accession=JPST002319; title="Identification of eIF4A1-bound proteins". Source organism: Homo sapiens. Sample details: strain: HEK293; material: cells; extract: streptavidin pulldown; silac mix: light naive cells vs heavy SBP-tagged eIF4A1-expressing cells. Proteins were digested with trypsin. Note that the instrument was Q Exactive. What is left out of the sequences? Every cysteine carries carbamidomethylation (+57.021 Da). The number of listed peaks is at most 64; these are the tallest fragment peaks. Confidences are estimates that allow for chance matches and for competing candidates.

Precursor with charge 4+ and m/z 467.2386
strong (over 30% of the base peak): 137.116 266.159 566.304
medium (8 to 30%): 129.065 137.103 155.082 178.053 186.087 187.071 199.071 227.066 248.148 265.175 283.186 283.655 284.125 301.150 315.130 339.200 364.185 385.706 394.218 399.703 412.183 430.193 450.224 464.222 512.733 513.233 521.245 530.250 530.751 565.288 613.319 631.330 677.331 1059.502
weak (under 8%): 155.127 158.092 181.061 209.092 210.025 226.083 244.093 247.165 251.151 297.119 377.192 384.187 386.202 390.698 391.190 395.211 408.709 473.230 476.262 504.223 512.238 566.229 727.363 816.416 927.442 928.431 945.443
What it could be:
#1 EDK[+8.0142]IHNAENIQPGEQK[+8.0142] | strong, 90%
PTMs: a heavy SILAC label on K3 and a heavy SILAC label on K16
Chemical formula: C65[13C]12H124N20[15N]4O29
Calculated monoisotopic mass: 1864.9250 Da
Matched intensity: 73%
Backbone bonds with an ion: 7 of 15
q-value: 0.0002
Protein: Eukaryotic translation initiation factor 4 gamma 1 (EIF4G1, Q04637)
Protein positions: 578-593
Observed mass: 1864.925 Da
Peak identities: 137.12 (y1-H2O); 155.08 (PG internal); 155.13 (y1); 158.09 (NA-CO internal); 186.09 (NA internal); 187.07 (GE internal); 226.08 (EN-H2O internal); 227.07 (b2-H2O); 244.09 (EN internal); 251.15 (IH internal); 265.18 (y2-H2O); 266.16 (y2-NH3); 283.19 (y2); 283.66 (y5(2+)); 284.13 (PGE internal); 297.12 (NAE-H2O internal); 315.13 (NAE internal); 339.20 (IQP internal); 364.19 (b6-H2O(2+)); 394.22 (y3-H2O); 399.70 (b7-H2O(2+)); 408.71 (b7(2+)); 412.18 (QPGE internal); 464.22 (b8-H2O(2+)); 473.23 (b8(2+)); 476.26 (b4-H2O); 521.25 (b9-H2O(2+)); 530.25 (b9(2+)); 530.75 (b9(2+) isotope); 566.30 (y5); 613.32 (b5-H2O); 631.33 (b5); 677.33 (y6-NH3); 727.36 (b6-H2O); 816.42 (b7); 927.44 (b8-H2O); 928.43 (b8-NH3); 1059.50 (b9)